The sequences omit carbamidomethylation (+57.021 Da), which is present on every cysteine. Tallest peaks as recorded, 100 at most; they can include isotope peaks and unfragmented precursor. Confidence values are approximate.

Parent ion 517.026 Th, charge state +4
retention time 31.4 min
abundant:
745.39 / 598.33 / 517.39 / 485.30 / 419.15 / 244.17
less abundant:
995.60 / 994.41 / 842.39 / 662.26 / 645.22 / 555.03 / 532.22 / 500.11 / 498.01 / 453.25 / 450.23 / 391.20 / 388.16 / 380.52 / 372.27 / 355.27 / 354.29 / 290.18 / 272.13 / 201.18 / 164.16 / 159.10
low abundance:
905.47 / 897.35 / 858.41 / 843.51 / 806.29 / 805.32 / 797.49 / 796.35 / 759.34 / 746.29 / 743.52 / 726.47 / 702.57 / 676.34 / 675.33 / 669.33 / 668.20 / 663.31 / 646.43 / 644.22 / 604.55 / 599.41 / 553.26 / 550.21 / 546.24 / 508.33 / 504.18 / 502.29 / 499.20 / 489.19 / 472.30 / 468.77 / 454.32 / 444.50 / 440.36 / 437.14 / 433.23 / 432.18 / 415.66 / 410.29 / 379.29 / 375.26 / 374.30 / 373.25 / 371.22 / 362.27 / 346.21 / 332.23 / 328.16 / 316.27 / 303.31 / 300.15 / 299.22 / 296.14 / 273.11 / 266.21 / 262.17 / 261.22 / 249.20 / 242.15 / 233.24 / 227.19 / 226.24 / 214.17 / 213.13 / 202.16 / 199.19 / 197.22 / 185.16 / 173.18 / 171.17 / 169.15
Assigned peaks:
553.26: y_5
668.20: y_6 +D
796.35: y_7 +Q
897.35: y_8 +T
994.41: y_9 +P
498.01: y_9(2+)
555.03: y_10(2+) +N
266.21: b_2 +QH
379.29: b_3 +L
450.23: b_4 +A
662.26: b_6 +PD
759.34: b_7 +P
380.52: b_7(2+)
858.41: b_8 +V
433.23: b_4-17
644.22: b_6-18
663.31: b_6 isotope
669.33: y_6 isotope
797.49: y_7 isotope
ID: QHLAPDPVVNPTQDLHGVK
Assignment confidence: firm
Close rivals: none in contention
Formula: C91H145N27O28; Theoretical neutral mass: 2064.0752 Da; Explained intensity: 15%; Cleavages seen: 12 of 18; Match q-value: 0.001; From protein: 1-phosphatidylinositol 4,5-bisphosphate phosphodiesterase eta-1 (PLCH1, Q4KWH8); Protein positions: 1088-1106; Species: Homo sapiens; Measured neutral mass: 2064.075 Da

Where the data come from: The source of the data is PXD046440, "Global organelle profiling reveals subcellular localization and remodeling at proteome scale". The study covers Homo sapiens and Human coronavirus OC43. Sample conditions: strain: HEK293; material: cells. The peptides come from proteins digested with trypsin. Instrument and fragmentation method: Orbitrap Fusion Lumos, HCD. Fragment m/z values are accurate only to about 0.5.